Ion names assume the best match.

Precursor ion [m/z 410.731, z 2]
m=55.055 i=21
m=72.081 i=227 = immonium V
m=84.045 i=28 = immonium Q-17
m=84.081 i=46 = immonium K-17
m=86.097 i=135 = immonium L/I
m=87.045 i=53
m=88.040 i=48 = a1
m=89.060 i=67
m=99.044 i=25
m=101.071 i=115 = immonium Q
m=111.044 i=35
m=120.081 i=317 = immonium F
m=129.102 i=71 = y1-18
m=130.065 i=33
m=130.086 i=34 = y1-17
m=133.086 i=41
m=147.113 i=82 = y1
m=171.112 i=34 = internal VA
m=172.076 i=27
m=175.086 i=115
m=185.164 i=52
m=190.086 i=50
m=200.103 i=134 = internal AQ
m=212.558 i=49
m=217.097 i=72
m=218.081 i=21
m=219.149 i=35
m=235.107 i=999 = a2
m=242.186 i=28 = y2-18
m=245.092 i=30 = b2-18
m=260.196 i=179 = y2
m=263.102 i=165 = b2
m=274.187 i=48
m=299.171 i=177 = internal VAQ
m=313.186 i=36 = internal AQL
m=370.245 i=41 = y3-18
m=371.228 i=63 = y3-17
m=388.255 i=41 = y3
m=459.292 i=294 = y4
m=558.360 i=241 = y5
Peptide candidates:
1. DFVAQLK (almost certain, 99%)
Calculated monoisotopic mass: 819.4491 Da; Matched intensity: 83%; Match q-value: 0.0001; Source protein: P-type Cu(+) transporter (FTRO_0100060, A0A3F3HHY2)

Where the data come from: Sample organism: Fructobacillus tropaeoli. Experimental condition: strain: CRL 2034; material: cell-free extract; medium: MRSf; time: 24 h growth; extract: size-exclusion chromatography selenium peak fraction, trypsin digest. Protease: trypsin. Note that the data were acquired on Q Exactive HF with HCD fragmentation.